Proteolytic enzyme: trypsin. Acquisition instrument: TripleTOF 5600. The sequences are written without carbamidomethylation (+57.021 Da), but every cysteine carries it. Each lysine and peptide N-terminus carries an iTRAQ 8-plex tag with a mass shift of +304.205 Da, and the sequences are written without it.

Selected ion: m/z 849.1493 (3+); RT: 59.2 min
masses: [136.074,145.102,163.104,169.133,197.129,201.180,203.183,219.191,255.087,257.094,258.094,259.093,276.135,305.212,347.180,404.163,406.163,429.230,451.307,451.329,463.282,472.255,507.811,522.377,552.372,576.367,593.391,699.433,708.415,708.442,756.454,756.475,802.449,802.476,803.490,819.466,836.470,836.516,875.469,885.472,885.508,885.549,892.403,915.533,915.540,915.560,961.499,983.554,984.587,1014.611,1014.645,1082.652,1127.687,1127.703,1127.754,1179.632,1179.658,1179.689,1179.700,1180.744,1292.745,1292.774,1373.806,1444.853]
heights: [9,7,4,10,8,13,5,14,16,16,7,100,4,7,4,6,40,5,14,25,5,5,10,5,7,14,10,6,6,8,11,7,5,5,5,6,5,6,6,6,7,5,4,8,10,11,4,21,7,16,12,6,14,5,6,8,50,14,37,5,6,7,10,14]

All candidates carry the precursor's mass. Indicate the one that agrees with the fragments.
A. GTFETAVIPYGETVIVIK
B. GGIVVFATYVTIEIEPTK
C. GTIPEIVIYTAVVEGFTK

Choose C, GTIPEIVIYTAVVEGFTK. b and y ion matches: 1 for A, 1 for B and 10 for C.

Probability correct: 0.99
Ion assignments: 136.074 imm(Y), 305.212 tag ion, 463.282 b(2), 552.372 y(2), 576.367 b(3), 699.433 y(3), 756.454 y(4), 802.449 b(5), 885.508 y(5), 915.540 b(6), 1014.611 b(7), 1127.703 b(8), 1373.806 b(10)-18, 1444.853 b(11)-18